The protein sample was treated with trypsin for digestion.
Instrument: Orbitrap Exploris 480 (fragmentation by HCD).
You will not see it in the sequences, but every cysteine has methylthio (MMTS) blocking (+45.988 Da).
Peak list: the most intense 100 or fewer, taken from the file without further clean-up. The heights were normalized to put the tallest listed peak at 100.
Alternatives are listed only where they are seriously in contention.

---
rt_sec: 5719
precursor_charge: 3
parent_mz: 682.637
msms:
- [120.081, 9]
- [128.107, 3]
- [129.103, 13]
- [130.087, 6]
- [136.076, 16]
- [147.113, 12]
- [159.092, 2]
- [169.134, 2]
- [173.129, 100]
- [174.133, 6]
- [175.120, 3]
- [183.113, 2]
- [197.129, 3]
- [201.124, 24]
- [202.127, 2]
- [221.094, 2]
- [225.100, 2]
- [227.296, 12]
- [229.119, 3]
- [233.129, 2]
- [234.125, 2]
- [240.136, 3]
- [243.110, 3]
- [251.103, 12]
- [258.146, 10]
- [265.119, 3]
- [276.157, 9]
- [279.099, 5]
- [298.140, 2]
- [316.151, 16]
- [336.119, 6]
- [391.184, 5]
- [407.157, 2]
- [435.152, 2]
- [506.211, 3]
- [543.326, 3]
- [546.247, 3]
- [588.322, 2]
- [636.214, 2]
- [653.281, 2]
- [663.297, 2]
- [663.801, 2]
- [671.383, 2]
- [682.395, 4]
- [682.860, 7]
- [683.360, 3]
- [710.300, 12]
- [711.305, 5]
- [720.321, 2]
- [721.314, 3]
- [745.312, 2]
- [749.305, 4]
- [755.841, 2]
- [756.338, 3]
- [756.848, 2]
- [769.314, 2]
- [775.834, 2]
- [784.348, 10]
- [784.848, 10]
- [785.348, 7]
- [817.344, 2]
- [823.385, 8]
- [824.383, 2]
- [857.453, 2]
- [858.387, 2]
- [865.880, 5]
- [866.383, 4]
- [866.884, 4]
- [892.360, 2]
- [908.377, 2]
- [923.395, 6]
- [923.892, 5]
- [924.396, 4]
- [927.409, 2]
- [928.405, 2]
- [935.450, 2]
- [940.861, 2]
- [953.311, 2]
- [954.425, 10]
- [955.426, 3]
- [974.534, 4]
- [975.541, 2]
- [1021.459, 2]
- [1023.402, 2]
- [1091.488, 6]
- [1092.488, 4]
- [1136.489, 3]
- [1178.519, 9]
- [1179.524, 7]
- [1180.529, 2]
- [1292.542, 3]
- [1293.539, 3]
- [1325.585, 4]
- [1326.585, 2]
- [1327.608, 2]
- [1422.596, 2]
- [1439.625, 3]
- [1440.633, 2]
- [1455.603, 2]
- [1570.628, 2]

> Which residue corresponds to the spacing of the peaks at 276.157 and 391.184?
The peaks are 115.027 apart, matching aspartate (D) with residue mass 115.027.

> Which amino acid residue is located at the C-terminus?
Lysine, symbol K.

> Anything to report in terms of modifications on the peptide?
No modifications to list.

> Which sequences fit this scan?
SLDYGANFSHMLGFDDEK
Probability: 99%

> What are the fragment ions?
147.113 = y1, 276.157 = y2, 391.184 = y3, 506.211 = y4, 653.281 = y5, 710.300 = y6, 823.385 = y7, 954.425 = y8, 1091.488 = y9, 546.247 = y9^2, 1178.519 = y10, 1325.585 = y11, 663.297 = y11^2, 1439.625 = y12, 720.321 = y12^2, 755.841 = y13^2, 784.348 = y14^2, 865.880 = y15^2, 923.395 = y16^2, 201.124 = b2, 316.151 = b3, 721.314 = b7, 129.103 = y1-H2O, 130.087 = y1-NH3, 258.146 = y2-H2O, 1422.596 = y12-NH3, 775.834 = y14-NH3^2, 183.113 = b2-H2O, 298.140 = b3-H2O, 173.129 = a2, 221.094 = internal YG, 225.100 = internal SH, 229.119 = internal LD, 243.110 = internal GAN, 251.103 = internal DY-CO, 279.099 = internal DY, 336.119 = internal DYG, 407.157 = internal DYGA, 435.152 = internal GFDD, 120.081 = immonium F, 136.076 = immonium Y, 174.133 = a2 13C, 202.127 = b2 13C, 663.801 = y11^2 13C, 711.305 = y6 13C, 756.338 = y13^2 13C, 784.848 = y14^2 13C, 785.348 = y14^2 13C2, 824.383 = y7 13C, 866.383 = y15^2 13C, 866.884 = y15^2 13C2, 923.892 = y16^2 13C, 924.396 = y16^2 13C2, 955.426 = y8 13C, 1092.488 = y9 13C, 1179.524 = y10 13C, 1180.529 = y10 13C2, 1326.585 = y11 13C, 1440.633 = y12 13C

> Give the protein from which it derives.
Citrate synthase 4, mitochondrial (CSY4, P20115), residues 240 to 257 (shared; other genes: 2).

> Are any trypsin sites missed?
No, none.